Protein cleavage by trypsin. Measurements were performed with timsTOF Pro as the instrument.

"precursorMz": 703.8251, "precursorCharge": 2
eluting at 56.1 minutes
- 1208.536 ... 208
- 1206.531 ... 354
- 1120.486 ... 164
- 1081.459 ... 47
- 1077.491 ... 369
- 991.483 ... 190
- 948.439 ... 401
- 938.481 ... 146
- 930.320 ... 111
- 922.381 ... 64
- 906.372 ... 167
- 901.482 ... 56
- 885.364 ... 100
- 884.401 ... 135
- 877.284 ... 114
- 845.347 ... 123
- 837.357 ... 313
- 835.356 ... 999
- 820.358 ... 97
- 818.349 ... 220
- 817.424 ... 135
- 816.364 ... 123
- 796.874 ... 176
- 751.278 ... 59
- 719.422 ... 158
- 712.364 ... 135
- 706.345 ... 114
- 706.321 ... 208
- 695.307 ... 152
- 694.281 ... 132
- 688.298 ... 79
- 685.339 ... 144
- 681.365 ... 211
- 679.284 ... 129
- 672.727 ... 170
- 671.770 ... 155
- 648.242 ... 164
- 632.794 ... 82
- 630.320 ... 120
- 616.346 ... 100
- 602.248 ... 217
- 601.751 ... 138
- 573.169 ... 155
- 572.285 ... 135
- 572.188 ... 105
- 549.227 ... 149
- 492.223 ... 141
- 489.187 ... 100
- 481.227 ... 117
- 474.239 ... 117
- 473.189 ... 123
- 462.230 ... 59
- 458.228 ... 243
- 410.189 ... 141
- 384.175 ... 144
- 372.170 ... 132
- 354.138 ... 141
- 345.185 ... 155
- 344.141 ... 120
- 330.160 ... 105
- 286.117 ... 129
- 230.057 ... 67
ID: TVEEIEDVMADR, probability 99%
PTMs: none | Mass error: -2.7 ppm | Explained intensity: 33% | Bond coverage: 7 of 11 | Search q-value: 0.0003 | Source protein: Xaa-Pro dipeptidase (LOC106587563, A0A1S3PWG2) | Position in protein: 479-490 | Neutral mass: 1405.636 Da
Peaks accounted for:
  330.160 b3+
  492.223 y4+
  572.285 b5+
  688.298 y6-H2O+
  695.307 precursor-NH3++
  706.321 y6+
  816.364 b7+
  818.349 y7-NH3+
  835.356 y7+
  948.439 y8+
  1077.491 y9+
  1206.531 y10+